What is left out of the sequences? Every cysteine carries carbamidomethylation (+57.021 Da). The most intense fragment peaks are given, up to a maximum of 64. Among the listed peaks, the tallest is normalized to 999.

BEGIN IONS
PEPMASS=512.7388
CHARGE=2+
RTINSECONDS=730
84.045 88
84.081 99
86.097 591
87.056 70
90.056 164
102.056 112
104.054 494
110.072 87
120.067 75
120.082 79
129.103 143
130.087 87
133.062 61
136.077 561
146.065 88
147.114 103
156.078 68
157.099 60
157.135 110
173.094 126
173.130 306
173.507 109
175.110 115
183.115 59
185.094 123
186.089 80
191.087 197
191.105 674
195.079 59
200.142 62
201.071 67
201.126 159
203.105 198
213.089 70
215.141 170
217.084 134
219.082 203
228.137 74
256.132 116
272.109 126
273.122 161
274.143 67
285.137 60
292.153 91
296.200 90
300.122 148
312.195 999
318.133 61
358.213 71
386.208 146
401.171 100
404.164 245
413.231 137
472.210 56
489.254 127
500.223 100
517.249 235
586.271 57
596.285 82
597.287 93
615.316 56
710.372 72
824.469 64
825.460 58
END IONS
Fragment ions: 84.045 [Imm-E-H2O]; 86.097 [Imm-L/I]; 87.056 [Imm-N]; 90.056 [y1]; 102.056 [Imm-E]; 104.054 [Imm-M]; 173.094 [y2-H2O]; 191.087 [a2]; 191.105 [y2]; 201.071 [b2-H2O]; 219.082 [b2]; 272.109 [b3-H2O]; 273.122 [internal SAN]; 274.143 [y3-H2O]; 292.153 [y3]; 300.122 [internal SET-H2O]; 318.133 [internal SET]; 386.208 [internal SANI]; 404.164 [b4]; 489.254 [a5]; 500.223 [b5-NH3]; 517.249 [b5]; 586.271 [b6-H2O]
Possible identities: {"MSANISETTA": "99%"}
Calculated monoisotopic mass: 1023.4543 Da | Error: +8.6 ppm | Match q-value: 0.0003 | Observed mass: 1023.463 Da

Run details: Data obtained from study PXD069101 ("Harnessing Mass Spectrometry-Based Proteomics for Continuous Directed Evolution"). The sample is from Saccharomyces cerevisiae. Yeast OrthoRep populations carrying the Arabidopsis methionine synthases AtMS1 or AtMS2 were continuously evolved under rising selenomethionine in methionine-free medium. Label-free untargeted proteomics compared evolved with unevolved (starter) populations of each enzyme to assess target enzyme abundance and host methionine metabolic adaptation. Sample details: method: nano C18 LC, Orbitrap Fusion DDA, label-free. Cleaved with trypsin. Fragmentation method: HCD.